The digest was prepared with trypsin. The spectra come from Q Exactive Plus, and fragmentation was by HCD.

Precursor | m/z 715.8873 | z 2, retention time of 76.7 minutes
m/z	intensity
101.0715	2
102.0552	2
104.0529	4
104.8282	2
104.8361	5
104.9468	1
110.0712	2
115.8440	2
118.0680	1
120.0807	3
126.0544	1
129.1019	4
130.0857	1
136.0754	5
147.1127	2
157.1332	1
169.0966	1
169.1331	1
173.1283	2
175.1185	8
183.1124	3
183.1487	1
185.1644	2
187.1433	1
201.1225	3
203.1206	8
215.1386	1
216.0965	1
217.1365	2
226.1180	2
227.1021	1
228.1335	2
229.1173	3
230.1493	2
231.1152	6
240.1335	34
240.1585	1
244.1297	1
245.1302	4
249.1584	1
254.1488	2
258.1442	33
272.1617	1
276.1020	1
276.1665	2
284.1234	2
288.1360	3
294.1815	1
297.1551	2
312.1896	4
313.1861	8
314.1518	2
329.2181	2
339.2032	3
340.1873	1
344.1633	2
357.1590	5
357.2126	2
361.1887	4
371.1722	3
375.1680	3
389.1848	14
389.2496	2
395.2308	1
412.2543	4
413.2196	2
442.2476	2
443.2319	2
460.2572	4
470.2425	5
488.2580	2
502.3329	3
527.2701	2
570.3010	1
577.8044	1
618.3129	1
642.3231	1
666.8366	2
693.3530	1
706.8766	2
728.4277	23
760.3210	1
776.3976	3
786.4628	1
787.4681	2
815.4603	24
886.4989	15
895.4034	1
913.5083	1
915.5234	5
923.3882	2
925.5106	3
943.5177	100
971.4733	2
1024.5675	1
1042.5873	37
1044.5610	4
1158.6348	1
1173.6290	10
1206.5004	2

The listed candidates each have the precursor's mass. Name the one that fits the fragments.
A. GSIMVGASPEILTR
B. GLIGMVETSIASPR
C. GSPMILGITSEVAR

A, which is GSIMVGASPEILTR. The number of matched b and y ions is 12 for A, 1 for B and 1 for C.

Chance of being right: 99%
Assignments: 102.0552 [immonium E], 104.0529 [immonium M], 173.1283 [internal SI-28], 175.1185 [y1], 183.1124 [internal SI-18], 187.1433 [internal LT-28], 201.1225 [internal SI], 203.1206 [internal MV-28], 215.1386 [internal LT], 216.0965 [internal GAS], 217.1365 [internal IM-28], 227.1021 [internal PE], 228.1335 [internal VGA], 230.1493 [a3], 231.1152 [internal MV], 240.1335 [b3-18], 245.1302 [internal IM], 258.1442 [b3], 276.1665 [y2], 288.1360 [internal MVG], 340.1873 [internal PEI], 361.1887 [a4], 371.1722 [b4-18], 389.1848 [b4], 389.2496 [y3], 470.2425 [b5-18], 502.3329 [y4], 706.8766 [precursor-18^2], 728.4277 [y6], 815.4603 [y7], 886.4989 [y8], 925.5106 [y9-18], 943.5177 [y9], 1024.5675 [y10-18], 1042.5873 [y10], 1173.6290 [y11]
Further peaks fit a co-eluting peptide: YDSTHGVYPGEVEVIDENTLSVDGHK/4 at m/z 715.84, with 147.1127 [y1], 642.3231 [y6], 760.3210 [b7], 923.3882 [b8], 1206.5004 [b11]